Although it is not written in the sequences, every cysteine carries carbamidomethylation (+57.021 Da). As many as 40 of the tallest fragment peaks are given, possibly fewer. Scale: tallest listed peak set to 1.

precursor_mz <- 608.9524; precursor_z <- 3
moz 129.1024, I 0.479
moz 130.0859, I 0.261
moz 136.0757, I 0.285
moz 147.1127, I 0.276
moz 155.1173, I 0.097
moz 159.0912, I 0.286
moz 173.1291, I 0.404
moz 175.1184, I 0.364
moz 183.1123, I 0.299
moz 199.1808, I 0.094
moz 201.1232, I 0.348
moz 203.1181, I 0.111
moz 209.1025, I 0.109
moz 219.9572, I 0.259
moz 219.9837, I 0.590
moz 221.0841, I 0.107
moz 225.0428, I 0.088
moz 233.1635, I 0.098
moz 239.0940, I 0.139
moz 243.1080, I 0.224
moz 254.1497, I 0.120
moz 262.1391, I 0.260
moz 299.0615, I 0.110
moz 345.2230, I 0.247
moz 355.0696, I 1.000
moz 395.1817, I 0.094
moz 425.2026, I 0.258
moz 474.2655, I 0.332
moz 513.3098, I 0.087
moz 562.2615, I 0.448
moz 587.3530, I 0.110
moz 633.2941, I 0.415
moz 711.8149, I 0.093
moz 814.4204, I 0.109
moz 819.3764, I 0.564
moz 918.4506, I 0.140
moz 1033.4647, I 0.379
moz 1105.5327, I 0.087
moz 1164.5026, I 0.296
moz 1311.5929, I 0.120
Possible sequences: {"LSANQFMDVWAHYDK": "99%"}
Mods: none
Calculated mass: 1823.8301 Da
Error: +2.9 ppm
Share of listed intensity explained: 60%
From protein: Calbindin-32 (Cbp53E, P41044)
Protein's organism: Drosophila melanogaster
Observed mass: 1823.835 Da
Order taken from the database: L1-S2, A3-Q5
Marked peaks:
mz,ion
147.1127,y1
262.1391,y2
425.2026,y3
562.2615,y4
633.2941,y5
819.3764,y6
918.4506,y7
1033.4647,y8
1164.5026,y9
1311.5929,y10
201.1232,b2
129.1024,y1-H2O
130.0859,y1-NH3
711.8149,y11-NH3²⁺
183.1123,b2-H2O
254.1497,b3-H2O
173.1291,a2
209.1025,internal AH
243.1080,internal NQ
395.1817,internal WAH
136.0757,imm Y
159.0912,imm W

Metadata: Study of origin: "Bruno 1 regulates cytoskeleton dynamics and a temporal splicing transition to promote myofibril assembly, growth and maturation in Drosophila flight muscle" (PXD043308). Species sampled: Drosophila melanogaster. Recorded for this sample: material: flight muscle. Protease: trypsin. The instrument in this experiment was Q Exactive HF; ions were fragmented by HCD.